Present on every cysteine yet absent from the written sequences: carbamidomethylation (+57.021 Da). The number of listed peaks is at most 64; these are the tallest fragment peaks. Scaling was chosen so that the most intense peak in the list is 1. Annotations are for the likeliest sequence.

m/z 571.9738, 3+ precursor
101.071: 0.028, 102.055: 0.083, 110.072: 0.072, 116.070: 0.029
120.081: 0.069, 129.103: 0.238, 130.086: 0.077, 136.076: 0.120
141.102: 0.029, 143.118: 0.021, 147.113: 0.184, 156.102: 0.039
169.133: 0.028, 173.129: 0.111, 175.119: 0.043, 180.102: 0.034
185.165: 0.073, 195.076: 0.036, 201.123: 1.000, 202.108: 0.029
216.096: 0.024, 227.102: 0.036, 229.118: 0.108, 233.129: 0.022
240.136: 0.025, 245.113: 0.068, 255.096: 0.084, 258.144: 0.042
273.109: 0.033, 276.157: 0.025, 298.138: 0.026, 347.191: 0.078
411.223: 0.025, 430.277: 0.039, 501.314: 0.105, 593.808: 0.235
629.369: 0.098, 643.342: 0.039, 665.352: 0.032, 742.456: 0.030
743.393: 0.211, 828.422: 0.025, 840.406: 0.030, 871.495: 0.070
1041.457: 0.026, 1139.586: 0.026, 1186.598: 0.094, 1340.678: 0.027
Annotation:
* 147.113 = y1
* 276.157 = y2
* 347.191 = y3
* 1186.598 = y10
* 593.808 = y10 2+
* 643.342 = y11 2+
* 743.393 = y13 2+
* 229.118 = b2
* 1139.586 = b10
* 129.103 = y1-H2O
* 130.086 = y1-NH3
* 258.144 = y2-H2O
* 298.138 = b3-H2O
* 411.223 = b4-H2O
* 201.123 = a2
* 101.071 = imm(Q)
* 102.055 = imm(E)
Best candidate: DISLVPTRQEVEAEK
Match probability: 99%
Not ruled out: n/a
Precursor error: +3.0 ppm | Explained intensity: 63% | Bonds covered: 7 of 14 | Organism: Homo sapiens | Precursor neutral mass: 1712.900 Da | Order taken from the database: D1-I2, S3-L4, P6-E10, V11-E12

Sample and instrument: The sample was obtained from Homo sapiens. Experimental condition: strain: 5-8F nasopharyngeal carcinoma cell line; material: cell lysate; health: nasopharyngeal carcinoma; extract: anti-EphA2 co-immunoprecipitate, SDS-PAGE in-gel tryptic digest. Cleaved with trypsin. Recorded with HCD fragmentation (instrument: Q Exactive).